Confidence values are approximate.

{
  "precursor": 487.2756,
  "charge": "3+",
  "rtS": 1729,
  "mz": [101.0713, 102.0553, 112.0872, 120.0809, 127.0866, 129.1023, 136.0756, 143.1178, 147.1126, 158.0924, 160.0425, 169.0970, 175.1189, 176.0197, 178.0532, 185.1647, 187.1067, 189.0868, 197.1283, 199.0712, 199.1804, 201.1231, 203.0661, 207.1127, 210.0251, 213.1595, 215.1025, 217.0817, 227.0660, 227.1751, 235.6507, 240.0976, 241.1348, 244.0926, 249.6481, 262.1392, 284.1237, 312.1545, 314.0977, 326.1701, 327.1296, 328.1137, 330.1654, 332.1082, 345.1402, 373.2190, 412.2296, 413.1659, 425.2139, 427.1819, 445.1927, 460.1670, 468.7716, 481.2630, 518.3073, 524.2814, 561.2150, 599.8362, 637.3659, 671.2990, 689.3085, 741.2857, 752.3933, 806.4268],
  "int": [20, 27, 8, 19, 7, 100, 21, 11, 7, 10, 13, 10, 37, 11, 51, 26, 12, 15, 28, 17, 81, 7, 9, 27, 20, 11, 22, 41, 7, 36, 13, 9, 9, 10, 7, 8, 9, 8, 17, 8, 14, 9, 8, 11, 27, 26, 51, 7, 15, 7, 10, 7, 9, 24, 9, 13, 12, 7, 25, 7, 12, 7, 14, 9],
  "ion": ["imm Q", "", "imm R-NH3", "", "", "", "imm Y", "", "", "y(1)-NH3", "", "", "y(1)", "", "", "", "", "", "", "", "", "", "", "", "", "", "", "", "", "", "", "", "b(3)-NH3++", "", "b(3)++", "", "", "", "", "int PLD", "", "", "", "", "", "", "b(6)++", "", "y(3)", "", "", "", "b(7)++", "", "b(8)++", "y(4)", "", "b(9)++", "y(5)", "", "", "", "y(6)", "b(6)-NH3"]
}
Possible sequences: {"(cam)-RRQPLDLVYSR": "60%", "another sequence or form": "40%"}
Neutral mass: 1458.805 Da

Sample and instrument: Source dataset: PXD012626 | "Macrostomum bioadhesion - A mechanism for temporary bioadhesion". Species of origin: Macrostomum lignano. The digestion used trypsin. The mass spectrometer used was Q Exactive, with HCD as the fragmentation method.